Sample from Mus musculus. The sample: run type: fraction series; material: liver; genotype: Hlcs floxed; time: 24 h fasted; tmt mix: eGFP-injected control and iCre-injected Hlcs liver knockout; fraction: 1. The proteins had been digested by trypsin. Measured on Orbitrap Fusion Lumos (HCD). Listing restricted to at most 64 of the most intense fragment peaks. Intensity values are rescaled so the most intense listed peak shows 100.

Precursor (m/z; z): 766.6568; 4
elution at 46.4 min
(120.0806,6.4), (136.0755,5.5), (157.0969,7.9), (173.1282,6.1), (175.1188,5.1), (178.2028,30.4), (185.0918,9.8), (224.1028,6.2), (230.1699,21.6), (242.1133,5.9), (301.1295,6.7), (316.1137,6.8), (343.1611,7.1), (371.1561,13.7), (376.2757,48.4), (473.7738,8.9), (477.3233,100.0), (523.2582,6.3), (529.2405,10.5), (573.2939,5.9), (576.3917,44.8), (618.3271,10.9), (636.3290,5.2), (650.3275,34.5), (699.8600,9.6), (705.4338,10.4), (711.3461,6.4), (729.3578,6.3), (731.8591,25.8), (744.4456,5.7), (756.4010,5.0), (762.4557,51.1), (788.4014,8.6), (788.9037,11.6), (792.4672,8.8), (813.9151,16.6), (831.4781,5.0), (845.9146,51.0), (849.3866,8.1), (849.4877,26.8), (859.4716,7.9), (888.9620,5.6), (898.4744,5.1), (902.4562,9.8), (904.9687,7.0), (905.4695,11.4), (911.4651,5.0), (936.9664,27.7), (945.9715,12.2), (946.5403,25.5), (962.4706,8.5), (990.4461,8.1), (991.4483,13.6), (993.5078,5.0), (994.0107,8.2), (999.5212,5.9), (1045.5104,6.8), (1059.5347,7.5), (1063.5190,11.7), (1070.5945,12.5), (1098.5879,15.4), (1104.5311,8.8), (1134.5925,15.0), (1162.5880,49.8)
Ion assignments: y1 at 376.2757, y2 at 477.3233, y3 at 576.3917, y4 at 705.4338, y5 at 762.4557, y6 at 849.4877, y7 at 946.5403, y7^2+ at 473.7738, b8 at 849.3866, b9 at 962.4706, b10 at 1063.5190, b11 at 1162.5880, b12^2+ at 650.3275, b13^2+ at 731.8591, b14^2+ at 788.4014, b15^2+ at 845.9146, b16^2+ at 902.4562, b17^2+ at 945.9715, b19^2+ at 1059.5347, y5-18 at 744.4456, y6-18 at 831.4781, b9-64 at 898.4744, b10-64 at 999.5212, b10-18 at 1045.5104, b10-18^2+ at 523.2582, b11-64 at 1098.5879, b17-18^2+ at 936.9664, b18-18^2+ at 993.5078, a11 at 1134.5925, internal-PS-28 at 157.0969, internal-PS at 185.0918, internal-PSG-18 at 224.1028, internal-PSG at 242.1133, internal-HY at 301.1295, internal-PSGE at 371.1561, internal-HYLD at 529.2405, immonium Y at 136.0755, intact tag at 230.1699, b14^2+ 13C at 788.9037, b18-18^2+ 13C at 994.0107
Proposed sequence: RNM[+15.9949]AASTTITVHYLDLSLNPSGEVTK[+229.1629] (confidence 0.99)
Chemical formula: C129[13C]4H220N35[15N]O44S | Mass error: +2.3 ppm | Explained intensity: 78% | Backbone bonds with an ion: 17 of 25 | Order taken from the database: R1-T8, L18-N19